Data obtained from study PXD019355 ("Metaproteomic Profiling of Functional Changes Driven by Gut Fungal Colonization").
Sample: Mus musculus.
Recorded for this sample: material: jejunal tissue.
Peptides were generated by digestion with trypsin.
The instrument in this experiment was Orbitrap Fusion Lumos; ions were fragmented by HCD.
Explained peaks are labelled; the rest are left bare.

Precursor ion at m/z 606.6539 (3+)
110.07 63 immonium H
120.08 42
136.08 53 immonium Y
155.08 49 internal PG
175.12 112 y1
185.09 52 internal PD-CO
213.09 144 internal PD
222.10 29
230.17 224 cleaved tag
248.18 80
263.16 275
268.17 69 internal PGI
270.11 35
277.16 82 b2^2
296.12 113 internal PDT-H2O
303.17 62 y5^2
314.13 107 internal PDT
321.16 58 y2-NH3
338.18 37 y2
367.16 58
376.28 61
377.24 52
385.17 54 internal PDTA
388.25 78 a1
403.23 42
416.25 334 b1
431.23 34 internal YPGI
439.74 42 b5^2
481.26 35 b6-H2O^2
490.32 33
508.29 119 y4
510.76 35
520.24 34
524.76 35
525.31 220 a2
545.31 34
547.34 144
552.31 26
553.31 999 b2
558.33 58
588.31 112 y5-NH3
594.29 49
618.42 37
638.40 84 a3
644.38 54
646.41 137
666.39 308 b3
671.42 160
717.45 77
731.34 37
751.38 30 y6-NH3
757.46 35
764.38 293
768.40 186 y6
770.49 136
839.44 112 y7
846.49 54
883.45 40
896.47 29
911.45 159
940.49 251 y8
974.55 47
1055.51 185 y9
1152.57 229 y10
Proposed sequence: [TMT6plex]-WHIPDTAYPGIYR [99%]
Theoretical neutral mass: 1816.9463 Da
Precursor mass error: -3.6 ppm
Matched intensity: 66%
Backbone bonds with an ion: 11 of 12
From protein: Neutral ceramidase (Asah2, Q9JHE3)
Position in protein: 711-723
Measured neutral mass: 1816.940 Da
Residues the ladder does not order: G10-I11